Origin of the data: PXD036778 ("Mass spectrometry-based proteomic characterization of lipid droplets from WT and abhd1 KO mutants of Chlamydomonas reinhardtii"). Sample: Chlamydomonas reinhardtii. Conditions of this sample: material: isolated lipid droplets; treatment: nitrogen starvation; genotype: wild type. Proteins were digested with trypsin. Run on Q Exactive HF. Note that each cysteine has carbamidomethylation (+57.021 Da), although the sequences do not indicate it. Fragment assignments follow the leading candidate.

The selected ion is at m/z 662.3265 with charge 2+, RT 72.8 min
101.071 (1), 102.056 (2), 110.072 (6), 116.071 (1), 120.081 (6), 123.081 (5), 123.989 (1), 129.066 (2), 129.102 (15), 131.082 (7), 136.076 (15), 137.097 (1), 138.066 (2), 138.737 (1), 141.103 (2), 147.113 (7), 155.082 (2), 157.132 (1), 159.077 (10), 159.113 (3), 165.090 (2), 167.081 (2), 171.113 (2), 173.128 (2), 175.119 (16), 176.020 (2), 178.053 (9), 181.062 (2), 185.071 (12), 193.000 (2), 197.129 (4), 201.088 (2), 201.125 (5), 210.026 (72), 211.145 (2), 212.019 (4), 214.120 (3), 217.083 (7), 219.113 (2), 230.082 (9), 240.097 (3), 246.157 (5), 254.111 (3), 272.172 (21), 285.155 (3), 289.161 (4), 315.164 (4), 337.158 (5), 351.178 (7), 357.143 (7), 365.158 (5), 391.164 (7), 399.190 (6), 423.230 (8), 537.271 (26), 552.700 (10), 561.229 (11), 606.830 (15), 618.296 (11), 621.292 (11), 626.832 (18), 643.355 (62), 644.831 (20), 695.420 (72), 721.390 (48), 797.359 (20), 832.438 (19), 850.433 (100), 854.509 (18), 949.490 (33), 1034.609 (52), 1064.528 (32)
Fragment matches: 147.113: y1, 423.230: y3, 537.271: y4, 721.390: y6, 850.433: y7, 949.490: y8, 1064.528: y9, 159.077: b2, 129.102: y1-H2O, 357.143: b4-H2O, 131.082: a2, 391.164: internal LNM[Dioxidation], 102.056: E immonium
Proposed sequence: SATDVEALNM[Dioxidation]LK (very likely)
PTMs: dioxidation on M10 | Monoisotopic mass: 1322.6388 Da | Precursor mass error: -0.3 ppm | Bonds covered: 8 of 11 | Protein's organism: Chlamydomonas reinhardtii | Precursor neutral mass: 1322.638 Da